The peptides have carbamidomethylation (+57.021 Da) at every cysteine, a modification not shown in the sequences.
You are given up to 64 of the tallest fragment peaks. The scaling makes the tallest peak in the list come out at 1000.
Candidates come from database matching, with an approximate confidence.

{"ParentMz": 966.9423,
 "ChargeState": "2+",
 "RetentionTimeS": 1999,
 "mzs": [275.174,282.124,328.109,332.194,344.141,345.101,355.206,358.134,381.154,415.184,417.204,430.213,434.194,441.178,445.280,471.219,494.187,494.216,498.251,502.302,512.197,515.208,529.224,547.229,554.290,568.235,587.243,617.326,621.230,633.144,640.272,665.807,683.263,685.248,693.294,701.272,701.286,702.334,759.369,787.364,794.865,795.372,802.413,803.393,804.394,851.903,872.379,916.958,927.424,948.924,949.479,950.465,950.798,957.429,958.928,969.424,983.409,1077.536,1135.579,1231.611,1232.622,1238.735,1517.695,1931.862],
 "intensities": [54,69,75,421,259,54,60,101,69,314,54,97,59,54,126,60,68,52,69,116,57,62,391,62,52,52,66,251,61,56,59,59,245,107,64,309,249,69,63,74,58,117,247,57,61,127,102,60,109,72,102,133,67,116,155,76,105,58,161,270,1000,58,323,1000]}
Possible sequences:
* DDLANGDPGQFNADGLGAGK isolated at M+1: 90%
Mods: none
Share of listed intensity explained: 56%
Backbone bonds with an ion: 12 of 19
Precursor neutral mass: 1931.870 Da (M+1 peak)
What each peak is:
ion	m/z
y13 isotope	1232.62
y4	332.19
b5	529.22
y16	1517.70
b4	415.18
b7	701.27
y13	1231.61
b3	344.14
y7	617.33
y9	802.41
b7-18	683.26
y5	445.28
y17(2+) isotope	795.37
y6	502.30
parent-18(2+)	957.43
b10	983.41
y10	949.48
internal-PGQF	430.21
y15(2+)	702.33
y17(2+)	794.87
y11	1077.54
b5-17	512.20
y3	275.17
b6-18	568.24

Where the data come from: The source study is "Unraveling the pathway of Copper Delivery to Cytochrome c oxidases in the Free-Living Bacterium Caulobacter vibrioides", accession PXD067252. The sample comes from Caulobacter vibrioides NA1000. The sample: strain: NA1000; material: whole cells. Digested with trypsin. The mass spectrometer used for acquisition was timsTOF Pro.